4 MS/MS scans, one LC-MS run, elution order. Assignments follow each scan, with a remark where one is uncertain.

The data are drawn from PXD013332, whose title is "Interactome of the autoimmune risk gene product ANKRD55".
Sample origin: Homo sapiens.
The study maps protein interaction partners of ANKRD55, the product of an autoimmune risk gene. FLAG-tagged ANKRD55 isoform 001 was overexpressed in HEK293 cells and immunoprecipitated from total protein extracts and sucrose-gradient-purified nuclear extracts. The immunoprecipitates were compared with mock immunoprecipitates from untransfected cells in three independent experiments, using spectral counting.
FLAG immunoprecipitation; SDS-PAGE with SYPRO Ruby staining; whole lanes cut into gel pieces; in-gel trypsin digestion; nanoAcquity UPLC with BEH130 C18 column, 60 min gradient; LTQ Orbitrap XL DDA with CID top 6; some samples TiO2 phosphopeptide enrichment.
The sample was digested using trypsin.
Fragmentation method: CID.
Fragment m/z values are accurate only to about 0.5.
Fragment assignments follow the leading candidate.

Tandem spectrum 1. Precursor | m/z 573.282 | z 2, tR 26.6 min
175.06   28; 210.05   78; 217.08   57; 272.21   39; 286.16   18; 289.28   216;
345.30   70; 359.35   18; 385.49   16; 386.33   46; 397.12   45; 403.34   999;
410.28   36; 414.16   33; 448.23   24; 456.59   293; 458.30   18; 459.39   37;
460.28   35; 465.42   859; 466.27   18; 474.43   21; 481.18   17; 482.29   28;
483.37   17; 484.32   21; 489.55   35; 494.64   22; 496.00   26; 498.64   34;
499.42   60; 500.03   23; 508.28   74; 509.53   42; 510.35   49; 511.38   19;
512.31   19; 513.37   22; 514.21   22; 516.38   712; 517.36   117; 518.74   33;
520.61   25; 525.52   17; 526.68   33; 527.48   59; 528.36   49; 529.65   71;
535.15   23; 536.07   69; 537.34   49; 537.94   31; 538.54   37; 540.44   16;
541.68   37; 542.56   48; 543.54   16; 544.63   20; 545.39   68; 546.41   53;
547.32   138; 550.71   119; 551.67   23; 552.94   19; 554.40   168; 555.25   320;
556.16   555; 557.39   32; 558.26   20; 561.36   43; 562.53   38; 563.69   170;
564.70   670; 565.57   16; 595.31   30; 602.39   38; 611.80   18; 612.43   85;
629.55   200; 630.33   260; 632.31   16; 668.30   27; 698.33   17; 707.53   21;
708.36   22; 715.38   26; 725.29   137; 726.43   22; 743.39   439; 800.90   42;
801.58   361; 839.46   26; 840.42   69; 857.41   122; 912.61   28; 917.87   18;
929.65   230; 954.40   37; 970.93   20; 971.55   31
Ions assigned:
mz,ion
289.28,y(2)
345.30,b(3)
386.33,y(3)-NH3
403.34,y(3)
456.59,y(7)-H2O++
465.42,y(7)++
516.38,y(4)
517.36,b(4)
564.70,p-H2O++
612.43,b(5)-H2O or y(5)-NH3
629.55,y(5)
630.33,b(5)
743.39,b(6)
801.58,y(6)
839.46,b(7)-H2O
840.42,b(7)-NH3
857.41,b(7)
912.61,y(7)-NH3
929.65,y(7)
971.55,b(8)
Sequences that fit:
1) SEQD[Carbamidomethyl]LLNNR (more likely than not)
Precursor neutral mass: 1144.549 Da

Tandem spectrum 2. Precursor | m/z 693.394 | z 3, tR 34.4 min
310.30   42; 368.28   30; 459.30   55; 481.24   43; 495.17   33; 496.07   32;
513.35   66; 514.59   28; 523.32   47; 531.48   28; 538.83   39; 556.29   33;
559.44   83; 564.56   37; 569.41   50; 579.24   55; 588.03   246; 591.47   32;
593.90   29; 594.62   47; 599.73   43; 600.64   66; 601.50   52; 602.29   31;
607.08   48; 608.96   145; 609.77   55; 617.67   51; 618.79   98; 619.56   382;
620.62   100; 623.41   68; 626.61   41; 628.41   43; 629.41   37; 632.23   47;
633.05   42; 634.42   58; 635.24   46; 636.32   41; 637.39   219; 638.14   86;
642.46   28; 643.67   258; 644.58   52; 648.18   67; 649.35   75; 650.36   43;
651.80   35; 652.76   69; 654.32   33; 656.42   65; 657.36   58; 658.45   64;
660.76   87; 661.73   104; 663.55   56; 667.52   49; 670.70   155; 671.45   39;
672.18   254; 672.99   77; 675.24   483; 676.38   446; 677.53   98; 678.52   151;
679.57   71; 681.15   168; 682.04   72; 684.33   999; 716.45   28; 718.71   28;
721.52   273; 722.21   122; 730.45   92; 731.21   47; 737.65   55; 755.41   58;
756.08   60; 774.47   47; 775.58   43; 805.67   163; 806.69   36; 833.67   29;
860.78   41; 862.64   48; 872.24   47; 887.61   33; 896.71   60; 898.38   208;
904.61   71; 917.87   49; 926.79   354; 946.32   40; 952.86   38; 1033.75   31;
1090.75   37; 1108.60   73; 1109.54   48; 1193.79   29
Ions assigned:
mz,ion
569.41,b(5)
588.03,b(10)++
619.56,y(5)
620.62,y(5) iso1
637.39,b(11)++
678.52,y(11)++
681.15,b(12)++
721.52,b(13)-H2O++
730.45,b(13)++
805.67,y(7)
806.69,y(7) iso1
904.61,y(8)
926.79,y(16)++
Sequences that fit:
1) LLSVRPGH[Carbamidomethyl]QEVSVPPHLR (about even)
2) LLSVRPGHQE[Carbamidomethyl]VSVPPHLR (less likely)
Too few site-determining ions to place the modification firmly.
Precursor neutral mass: 2077.160 Da

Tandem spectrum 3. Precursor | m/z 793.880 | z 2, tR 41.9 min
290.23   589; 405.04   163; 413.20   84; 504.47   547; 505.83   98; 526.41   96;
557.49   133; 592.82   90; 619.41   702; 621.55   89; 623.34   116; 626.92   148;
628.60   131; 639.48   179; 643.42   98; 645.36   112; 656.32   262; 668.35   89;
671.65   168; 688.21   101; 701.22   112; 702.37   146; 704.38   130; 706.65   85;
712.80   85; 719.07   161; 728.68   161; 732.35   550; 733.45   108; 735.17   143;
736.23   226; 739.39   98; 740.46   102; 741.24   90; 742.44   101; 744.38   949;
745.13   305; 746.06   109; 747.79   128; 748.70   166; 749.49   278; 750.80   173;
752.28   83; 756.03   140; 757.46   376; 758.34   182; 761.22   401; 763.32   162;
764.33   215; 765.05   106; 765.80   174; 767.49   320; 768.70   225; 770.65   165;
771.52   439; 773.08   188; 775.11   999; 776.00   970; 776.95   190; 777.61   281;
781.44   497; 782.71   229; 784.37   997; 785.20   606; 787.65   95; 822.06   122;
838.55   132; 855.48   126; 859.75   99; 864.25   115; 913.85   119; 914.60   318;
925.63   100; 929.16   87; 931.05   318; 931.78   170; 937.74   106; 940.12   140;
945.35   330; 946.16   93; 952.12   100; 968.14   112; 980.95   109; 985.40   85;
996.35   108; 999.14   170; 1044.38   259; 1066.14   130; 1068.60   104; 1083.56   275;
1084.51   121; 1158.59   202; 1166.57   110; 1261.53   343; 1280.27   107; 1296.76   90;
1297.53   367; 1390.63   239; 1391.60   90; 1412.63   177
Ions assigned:
mz,ion
290.23,y(2)
405.04,y(3)
504.47,y(4)
619.41,y(5)
656.32,b(6)
732.35,y(6)
733.45,y(6) iso1
744.38,y(13)++
784.37,b(7)
855.48,b(8)
1044.38,y(9)
1083.56,b(10)
1084.51,b(10) iso1
1158.59,y(10)
1261.53,y(11)
1297.53,b(12)
1390.63,y(12)
1391.60,y(12) iso1
1412.63,b(13)
Sequences that fit:
1) VPECNLQALDVDDR (almost certain)
PTMs: none
Chemical formula: C65H107N19O25S
Intensity explained: 32%
Bonds covered: 13 of 13
Precursor neutral mass: 1585.745 Da

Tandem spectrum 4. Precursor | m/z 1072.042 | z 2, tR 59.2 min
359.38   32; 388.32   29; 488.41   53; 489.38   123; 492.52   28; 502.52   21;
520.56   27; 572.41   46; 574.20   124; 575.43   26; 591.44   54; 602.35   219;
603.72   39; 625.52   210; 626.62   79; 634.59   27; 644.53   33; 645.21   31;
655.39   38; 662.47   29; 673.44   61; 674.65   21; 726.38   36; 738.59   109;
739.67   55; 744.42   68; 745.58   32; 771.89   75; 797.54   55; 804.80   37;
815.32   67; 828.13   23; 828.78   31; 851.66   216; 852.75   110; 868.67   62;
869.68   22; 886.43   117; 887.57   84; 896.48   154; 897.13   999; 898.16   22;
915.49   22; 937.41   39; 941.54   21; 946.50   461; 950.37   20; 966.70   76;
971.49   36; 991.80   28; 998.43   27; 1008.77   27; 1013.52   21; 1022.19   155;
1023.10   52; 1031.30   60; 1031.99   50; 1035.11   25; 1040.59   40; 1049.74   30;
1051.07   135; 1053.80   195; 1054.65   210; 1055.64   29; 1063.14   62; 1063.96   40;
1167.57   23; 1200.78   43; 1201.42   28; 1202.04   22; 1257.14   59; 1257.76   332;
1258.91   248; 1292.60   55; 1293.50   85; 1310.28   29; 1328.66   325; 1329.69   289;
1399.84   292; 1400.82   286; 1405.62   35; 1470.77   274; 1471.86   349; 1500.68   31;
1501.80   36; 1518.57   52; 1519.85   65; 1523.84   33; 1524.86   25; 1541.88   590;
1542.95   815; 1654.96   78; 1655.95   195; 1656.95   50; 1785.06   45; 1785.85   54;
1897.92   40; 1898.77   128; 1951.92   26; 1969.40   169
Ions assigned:
mz,ion
359.38,y(3)
488.41,y(4)
489.38,b(4)
574.20,a(5)
602.35,b(5)
625.52,y(5)
626.62,y(5) iso1
655.39,b(6)-H2O
673.44,b(6)
726.38,b(7)-H2O
738.59,y(6)
739.67,y(6) iso1
744.42,b(7)
745.58,b(7) iso1
797.54,b(8)-H2O
815.32,b(8)
828.13,y(16)++
851.66,y(7)
852.75,y(7) iso1
868.67,b(9)-H2O
869.68,b(9)-H2O iso1
886.43,b(9)
887.57,b(9) iso1
896.48,y(17)++
946.50,y(18)++
966.70,y(8)
1053.80,y(9)
1063.14,p-H2O++
1200.78,y(10)
1257.76,y(11)
1258.91,y(11) iso1
1292.60,b(13)
1328.66,y(12)
1329.69,y(12) iso1
1399.84,y(13)
1400.82,y(13) iso1
1405.62,b(14)
1470.77,y(14)
1523.84,y(15)-H2O
1541.88,y(15)
1654.96,y(16)
1655.95,b(16)
1656.95,b(16) iso1
1785.06,b(17)
1897.92,b(18)
Sequences that fit:
1) TC[Trioxidation]VHIAAAAGFSDIIHELAR (highly likely)
PTMs: trioxidation on C2
Chemical formula: C92H147N27O30S
Intensity explained: 57%
Bonds covered: 17 of 19
Precursor neutral mass: 2142.069 Da